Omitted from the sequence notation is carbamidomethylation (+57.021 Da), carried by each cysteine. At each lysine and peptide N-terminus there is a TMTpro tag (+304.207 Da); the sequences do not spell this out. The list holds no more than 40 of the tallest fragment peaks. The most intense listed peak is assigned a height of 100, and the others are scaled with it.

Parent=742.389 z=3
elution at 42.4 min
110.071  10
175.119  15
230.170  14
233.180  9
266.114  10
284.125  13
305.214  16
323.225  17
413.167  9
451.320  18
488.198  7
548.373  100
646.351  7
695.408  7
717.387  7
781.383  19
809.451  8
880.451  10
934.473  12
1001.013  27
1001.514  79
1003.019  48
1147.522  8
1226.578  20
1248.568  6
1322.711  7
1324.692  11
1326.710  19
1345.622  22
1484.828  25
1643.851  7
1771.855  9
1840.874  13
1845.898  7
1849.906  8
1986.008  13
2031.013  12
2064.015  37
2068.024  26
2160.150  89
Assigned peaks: 1226.578 y10; 305.214 tag ion; 175.119 y1; 934.473 y8; 1643.851 b9-CH4SO; 646.351 b5++
Proposed peptide: M(+15.99)KDYESQSNPVFR
Certainty: 0.90
Share of listed intensity explained: 9%; From protein: Chloride channel CLIC-like protein 1 (Clcc1, Q9WU61); Residues: 86-98

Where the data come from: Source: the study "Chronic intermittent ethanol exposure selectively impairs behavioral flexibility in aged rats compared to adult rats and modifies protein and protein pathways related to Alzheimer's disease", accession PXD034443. Sample origin: Rattus norvegicus. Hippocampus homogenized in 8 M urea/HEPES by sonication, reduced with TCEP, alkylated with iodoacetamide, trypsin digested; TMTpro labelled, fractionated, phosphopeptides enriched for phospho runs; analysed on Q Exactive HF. The sample: material: hippocampus; time: aged (70 weeks old at start); tmt mix: ethanol gavage and water gavage rats; fraction: 4. The proteins underwent trypsin digestion. Analysis was carried out on Q Exactive HF.